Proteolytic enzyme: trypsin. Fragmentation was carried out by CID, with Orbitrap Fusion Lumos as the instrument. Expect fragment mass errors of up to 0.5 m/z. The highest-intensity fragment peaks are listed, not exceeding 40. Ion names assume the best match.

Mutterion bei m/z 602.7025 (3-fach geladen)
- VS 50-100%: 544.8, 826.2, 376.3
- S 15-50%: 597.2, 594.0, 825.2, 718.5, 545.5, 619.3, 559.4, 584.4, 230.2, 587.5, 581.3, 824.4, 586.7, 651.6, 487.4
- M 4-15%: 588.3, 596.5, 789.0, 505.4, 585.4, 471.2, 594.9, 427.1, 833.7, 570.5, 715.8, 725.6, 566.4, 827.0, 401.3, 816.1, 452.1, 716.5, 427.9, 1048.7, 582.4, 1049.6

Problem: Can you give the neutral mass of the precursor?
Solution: The calculation (m/z − 1.00728) × 3 returns 1805.086 Da.

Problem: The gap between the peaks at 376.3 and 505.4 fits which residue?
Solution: The difference is 129.1, which corresponds to glutamate (E), residue mass 129.0.

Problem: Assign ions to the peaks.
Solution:
m/z 376.3: y1
m/z 401.3: b3(2+)
m/z 452.1: b4(2+)
m/z 487.4: b5(2+) or y2-H2O
m/z 505.4: y2
m/z 544.8: b6(2+)
m/z 587.5: b1
m/z 619.3: y3
m/z 651.6: b8(2+)
m/z 715.8: b9(2+)
m/z 718.5: y4

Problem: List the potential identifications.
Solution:
  [TMT6plex]-K[TMT6plex]ITTADVNEK[TMT6plex]	99%

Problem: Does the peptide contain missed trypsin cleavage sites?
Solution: 1, on the C-terminal side of K1.